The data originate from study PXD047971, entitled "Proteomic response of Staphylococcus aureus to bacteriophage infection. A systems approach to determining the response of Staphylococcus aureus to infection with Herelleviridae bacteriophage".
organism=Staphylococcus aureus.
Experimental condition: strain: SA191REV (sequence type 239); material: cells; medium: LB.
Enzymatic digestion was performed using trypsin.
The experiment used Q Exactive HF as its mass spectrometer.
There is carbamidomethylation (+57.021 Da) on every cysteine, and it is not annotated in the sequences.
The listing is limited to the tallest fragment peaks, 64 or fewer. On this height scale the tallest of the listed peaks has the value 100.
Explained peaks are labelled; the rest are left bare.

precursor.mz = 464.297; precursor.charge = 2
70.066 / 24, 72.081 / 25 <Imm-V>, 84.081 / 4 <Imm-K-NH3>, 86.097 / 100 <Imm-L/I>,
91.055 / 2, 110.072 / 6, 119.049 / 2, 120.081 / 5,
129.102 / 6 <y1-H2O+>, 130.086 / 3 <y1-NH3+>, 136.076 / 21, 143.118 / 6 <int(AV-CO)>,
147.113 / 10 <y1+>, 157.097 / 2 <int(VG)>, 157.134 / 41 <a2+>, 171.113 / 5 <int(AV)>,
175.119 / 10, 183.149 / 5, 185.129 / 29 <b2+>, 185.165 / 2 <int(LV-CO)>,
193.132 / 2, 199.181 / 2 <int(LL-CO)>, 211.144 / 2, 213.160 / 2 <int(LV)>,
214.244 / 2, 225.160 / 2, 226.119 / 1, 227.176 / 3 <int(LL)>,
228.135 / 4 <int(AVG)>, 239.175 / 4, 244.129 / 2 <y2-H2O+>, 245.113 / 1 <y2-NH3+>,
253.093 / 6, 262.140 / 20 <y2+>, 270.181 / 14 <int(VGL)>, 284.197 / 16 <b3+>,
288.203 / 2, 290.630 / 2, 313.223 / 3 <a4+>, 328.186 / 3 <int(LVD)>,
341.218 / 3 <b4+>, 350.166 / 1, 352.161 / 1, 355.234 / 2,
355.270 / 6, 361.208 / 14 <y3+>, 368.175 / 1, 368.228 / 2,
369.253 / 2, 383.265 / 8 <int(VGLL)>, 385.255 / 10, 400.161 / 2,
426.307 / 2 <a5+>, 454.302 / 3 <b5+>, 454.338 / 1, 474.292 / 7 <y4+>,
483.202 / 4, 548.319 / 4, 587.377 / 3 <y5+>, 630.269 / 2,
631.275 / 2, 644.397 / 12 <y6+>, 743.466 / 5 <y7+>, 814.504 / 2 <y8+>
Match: LAVGLLVDK
Match confidence: almost certain
Modified residues: none; Molecular formula: C43H78N10O12; Calculated monoisotopic mass: 926.5801 Da; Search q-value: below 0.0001; Order not fixed by the main ion series: none
Further peaks fit a co-eluting peptide: MVHDFPIYPIR (3+, m/z 463.24): y1+ 175.12, y2+ 288.20, b3+ 368.18, y3+ 385.26, b4+ 483.20, y4+ 548.32, b5+ 630.27